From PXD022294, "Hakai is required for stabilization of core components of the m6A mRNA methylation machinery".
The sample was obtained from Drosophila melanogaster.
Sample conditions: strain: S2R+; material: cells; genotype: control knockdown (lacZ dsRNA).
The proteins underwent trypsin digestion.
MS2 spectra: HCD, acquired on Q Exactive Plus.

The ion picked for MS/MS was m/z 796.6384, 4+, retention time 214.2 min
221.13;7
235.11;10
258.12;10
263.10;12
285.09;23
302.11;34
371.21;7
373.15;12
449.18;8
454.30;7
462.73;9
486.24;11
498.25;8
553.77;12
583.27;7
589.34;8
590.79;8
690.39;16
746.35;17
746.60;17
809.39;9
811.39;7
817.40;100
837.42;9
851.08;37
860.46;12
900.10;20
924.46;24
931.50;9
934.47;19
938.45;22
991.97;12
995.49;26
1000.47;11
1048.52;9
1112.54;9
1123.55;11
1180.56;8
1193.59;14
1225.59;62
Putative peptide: LAWDFTPEQLDHLFEAFQASM[Oxidation]TTANKR (prob. 99%)
Molecular formula: C143H211N37O44S | Theoretical neutral mass: 3182.5131 Da | Bonds covered: 15 of 26 | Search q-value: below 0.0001 | Protein: Probable ubiquitin carboxyl-terminal hydrolase FAF (faf, P55824) | Protein positions: 535-561 | Protein's organism: Drosophila melanogaster | Measured neutral mass: 3182.524 Da | Stretches of unproven order: L1-A2, P7-E8, D11-L13, F14-F17, T23-R27
Peak labels:
235.11,int DF-CO
258.12,int AW
263.10,int DF
302.11,int WD
371.21,b3
373.15,int AWD
449.18,int WDF
462.73,y8²⁺
486.24,b4
498.25,y9²⁺
583.27,int PEQLD
589.34,y5
690.39,y6
809.39,y14²⁺
817.40,y21³⁺
837.42,y7
851.08,y22³⁺
860.46,y8-CH4SO
900.10,y23³⁺
924.46,y8
931.50,y9-CH4SO
938.45,y24³⁺
991.97,y17²⁺
995.49,y9
1000.47,y25³⁺
1048.52,y18²⁺
1112.54,y19²⁺
1123.55,y10
1193.59,y21-CH4SO²⁺
1225.59,y21²⁺